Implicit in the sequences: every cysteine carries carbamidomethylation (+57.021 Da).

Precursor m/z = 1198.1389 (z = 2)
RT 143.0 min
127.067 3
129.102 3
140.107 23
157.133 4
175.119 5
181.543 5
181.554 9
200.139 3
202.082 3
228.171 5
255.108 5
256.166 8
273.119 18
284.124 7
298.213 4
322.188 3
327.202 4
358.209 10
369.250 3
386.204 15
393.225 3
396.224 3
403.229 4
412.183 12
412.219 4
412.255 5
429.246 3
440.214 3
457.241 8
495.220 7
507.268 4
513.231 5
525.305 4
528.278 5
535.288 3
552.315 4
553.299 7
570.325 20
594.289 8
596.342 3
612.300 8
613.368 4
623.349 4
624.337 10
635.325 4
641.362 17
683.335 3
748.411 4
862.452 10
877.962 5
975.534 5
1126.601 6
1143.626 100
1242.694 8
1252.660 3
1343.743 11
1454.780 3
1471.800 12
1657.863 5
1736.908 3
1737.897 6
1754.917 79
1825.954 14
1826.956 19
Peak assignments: y1 +R 175.119 | y2 +F 322.188 | y3 +A 393.225 | y4 +N 507.268 | y5 +Q 635.325 | y6 +L 748.411 | y7 +N 862.452 | y8 +L 975.534 | y10 +PA 1143.626 | y11 +V 1242.694 | y12 +T 1343.743 | y13 +Q 1471.800 | y15 +GE 1657.863 | y16 +P 1754.917 | y16 2+ 877.962 | y17 +A 1825.954 | b3 +ASN 273.119 | b4 +I 386.204 | b5 +K[+56.0262] 570.325 | b6 +A 641.362 | b12 1252.660 | y10-NH3 1126.601 | y13-NH3 1454.780 | y16-H2O 1736.908 | y16-NH3 1737.897 | b3-H2O 255.108 | b5-H2O 552.315 | b5-NH3 553.299 | b6-H2O 623.349 | b6-NH3 624.337 | a4 358.209 | a6 613.368 | SN internal 202.082 | K[+56.0262]A-CO internal 228.171 | K[+56.0262]A internal 256.166 | PGE internal 284.124 | IK[+56.0262] internal 298.213 | IK[+56.0262]A internal 369.250 | PALN internal 396.224 | PGEQ internal 412.183 | NIK[+56.0262] internal 412.255 | PGEQT internal 513.231 | PGEQTV internal 612.300 | y17 isotope 1826.956
Plausible peptides: {"ASNIK[+56.0262]APGEQTVPALNLQNAFR": "90%"}
Modifications: propionylation on K5
Theoretical neutral mass: 2394.2656 Da
Mass error: -1.0 ppm
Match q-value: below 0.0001
Protein: FACT complex subunit SPT16 (SUPT16H, Q9Y5B9)

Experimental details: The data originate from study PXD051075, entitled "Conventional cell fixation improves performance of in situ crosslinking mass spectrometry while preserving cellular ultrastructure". Species in the dataset: Escherichia coli and Homo sapiens. Conditions of this sample: strain: A549; material: cells; treatment: 4% formaldehyde fixation; dose: 1 mM labeling reagent; time: 30 min labeling; medium: Ham's F-12K with 10% FBS. The digesting enzyme was trypsin. Tandem mass spectra were obtained on Orbitrap Eclipse by means of HCD fragmentation.